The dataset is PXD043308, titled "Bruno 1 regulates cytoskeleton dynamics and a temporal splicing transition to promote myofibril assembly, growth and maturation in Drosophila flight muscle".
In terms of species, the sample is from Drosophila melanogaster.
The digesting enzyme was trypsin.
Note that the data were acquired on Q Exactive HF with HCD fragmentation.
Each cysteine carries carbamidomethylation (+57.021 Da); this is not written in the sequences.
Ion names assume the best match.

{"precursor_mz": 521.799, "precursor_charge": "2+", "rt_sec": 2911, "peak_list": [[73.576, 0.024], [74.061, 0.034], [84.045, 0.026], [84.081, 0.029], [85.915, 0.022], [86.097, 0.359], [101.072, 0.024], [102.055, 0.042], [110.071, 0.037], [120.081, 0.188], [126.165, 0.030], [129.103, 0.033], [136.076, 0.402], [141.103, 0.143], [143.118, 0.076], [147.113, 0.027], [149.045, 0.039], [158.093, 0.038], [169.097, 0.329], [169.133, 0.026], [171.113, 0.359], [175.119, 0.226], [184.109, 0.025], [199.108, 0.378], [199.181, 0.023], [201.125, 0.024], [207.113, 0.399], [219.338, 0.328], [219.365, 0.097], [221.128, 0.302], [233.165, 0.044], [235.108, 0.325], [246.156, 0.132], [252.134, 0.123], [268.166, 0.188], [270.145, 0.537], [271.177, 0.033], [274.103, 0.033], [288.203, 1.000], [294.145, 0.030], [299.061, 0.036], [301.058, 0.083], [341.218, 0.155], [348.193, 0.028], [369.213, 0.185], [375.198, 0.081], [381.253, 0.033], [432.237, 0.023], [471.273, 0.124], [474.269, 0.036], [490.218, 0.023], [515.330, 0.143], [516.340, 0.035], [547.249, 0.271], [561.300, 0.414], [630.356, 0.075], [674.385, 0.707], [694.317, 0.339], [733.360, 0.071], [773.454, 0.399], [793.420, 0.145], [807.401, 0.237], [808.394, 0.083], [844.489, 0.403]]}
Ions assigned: y1 +R at 175.119; y2 +L at 288.203; y4 +AD at 474.269; y5 +S at 561.300; y6 +L at 674.385; y7 +V at 773.454; y8 +A at 844.489; y9(2+) +P at 471.273; b2 +TP at 199.108; b3 +A at 270.145; b4 +V at 369.213; y1-17 at 158.093; y2-17 at 271.177; b3-18 at 252.134; a1 at 74.061; a2 at 171.113; a4 at 341.218; int(PA-28) at 141.103; int(PA) at 169.097; int(LS) at 201.125; int(PAV) at 268.166; int(SAD) at 274.103; int(PAVL) at 381.253; imm(L/I) at 86.097
Ranked matches:
* TPAVLSADLR [99%]
Calculated monoisotopic mass: 1041.5819 Da; Backbone bonds with an ion: 8 of 9; Protein match: Electron transfer flavoprotein subunit beta (Etfb, Q8MR58); Position in protein: 176-185; Neutral mass: 1041.583 Da